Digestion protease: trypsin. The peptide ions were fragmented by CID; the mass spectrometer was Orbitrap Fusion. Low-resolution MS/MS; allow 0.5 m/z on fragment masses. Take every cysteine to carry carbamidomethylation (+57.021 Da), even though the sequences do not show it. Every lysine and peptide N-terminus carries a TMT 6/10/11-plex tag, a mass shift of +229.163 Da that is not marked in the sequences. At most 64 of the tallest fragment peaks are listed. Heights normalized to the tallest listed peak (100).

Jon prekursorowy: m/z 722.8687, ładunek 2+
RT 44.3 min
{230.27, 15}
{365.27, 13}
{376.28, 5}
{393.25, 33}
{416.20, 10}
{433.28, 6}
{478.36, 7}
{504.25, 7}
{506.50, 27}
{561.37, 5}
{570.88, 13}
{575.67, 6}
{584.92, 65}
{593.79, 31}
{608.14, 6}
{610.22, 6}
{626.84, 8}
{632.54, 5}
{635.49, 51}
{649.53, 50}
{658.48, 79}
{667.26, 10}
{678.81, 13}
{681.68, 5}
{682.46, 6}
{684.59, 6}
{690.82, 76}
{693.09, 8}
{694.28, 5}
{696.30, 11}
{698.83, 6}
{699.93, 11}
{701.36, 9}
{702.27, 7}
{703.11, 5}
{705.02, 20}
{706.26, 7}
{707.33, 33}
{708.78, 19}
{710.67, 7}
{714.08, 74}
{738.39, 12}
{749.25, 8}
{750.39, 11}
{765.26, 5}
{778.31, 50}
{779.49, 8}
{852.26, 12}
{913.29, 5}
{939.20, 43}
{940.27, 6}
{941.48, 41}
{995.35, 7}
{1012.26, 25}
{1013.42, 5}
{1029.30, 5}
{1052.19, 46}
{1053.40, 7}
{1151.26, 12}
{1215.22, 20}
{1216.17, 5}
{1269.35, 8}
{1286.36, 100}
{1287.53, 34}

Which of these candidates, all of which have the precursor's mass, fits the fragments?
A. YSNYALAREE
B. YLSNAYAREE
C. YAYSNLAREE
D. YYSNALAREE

Result: B, YLSNAYAREE. b and y ions with a match: 8 for A, 16 for B, 10 for C and 8 for D.

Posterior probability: 99%
Labelled peaks: 365.27 -> a(1); 393.25 -> b(1); 416.20 -> y(3)-NH3; 433.28 -> y(3); 478.36 -> a(2); 504.25 -> y(4); 506.50 -> b(2); 584.92 -> b(8)^2; 649.53 -> b(9)^2; 667.26 -> y(5); 707.33 -> b(4); 714.08 -> p-H2O^2; 738.39 -> y(6); 750.39 -> a(5); 778.31 -> b(5); 779.49 -> b(5) iso1; 852.26 -> y(7); 939.20 -> y(8); 940.27 -> y(8) iso1; 941.48 -> b(6); 995.35 -> b(7)-NH3; 1012.26 -> b(7); 1013.42 -> b(7) iso1; 1052.19 -> y(9)